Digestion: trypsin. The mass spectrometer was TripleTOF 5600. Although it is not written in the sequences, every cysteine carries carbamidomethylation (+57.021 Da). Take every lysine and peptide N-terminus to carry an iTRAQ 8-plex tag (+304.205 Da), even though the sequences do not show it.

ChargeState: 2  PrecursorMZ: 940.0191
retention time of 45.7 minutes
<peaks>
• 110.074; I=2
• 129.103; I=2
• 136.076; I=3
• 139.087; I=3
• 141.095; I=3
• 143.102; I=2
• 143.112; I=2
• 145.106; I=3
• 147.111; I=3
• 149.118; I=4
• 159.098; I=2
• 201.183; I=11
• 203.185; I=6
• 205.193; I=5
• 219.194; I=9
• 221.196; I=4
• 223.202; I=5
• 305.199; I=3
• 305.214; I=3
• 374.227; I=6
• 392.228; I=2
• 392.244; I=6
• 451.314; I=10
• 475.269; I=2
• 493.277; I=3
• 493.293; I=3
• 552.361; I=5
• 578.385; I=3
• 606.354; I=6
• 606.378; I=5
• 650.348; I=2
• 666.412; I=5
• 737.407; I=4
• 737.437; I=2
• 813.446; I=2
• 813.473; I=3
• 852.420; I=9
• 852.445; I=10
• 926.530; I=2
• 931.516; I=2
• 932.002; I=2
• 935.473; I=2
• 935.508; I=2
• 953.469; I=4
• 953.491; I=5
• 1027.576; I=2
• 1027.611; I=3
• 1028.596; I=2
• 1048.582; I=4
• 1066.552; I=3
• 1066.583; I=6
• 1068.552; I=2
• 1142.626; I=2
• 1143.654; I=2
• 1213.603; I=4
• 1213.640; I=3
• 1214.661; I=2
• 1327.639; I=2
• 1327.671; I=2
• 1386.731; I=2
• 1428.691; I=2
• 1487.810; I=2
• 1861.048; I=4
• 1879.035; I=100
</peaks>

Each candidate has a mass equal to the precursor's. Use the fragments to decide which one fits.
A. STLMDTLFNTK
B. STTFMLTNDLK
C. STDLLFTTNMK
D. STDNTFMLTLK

The answer is A.

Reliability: 0.99
Peak assignments: 305.21 (cleaved tag), 392.24 (b1), 451.31 (y1), 493.29 (b2), 552.36 (y2), 578.39 (a3), 606.38 (b3), 666.41 (y3), 737.41 (b4), 813.47 (y4), 852.45 (b5), 931.52 (prec-NH3++), 935.47 (b6-H2O), 953.49 (b6), 1027.61 (y6), 1048.58 (b7-H2O), 1066.58 (b7), 1142.63 (y7), 1213.64 (b8), 1327.67 (b9), 1487.81 (y10), 1879.04 (prec)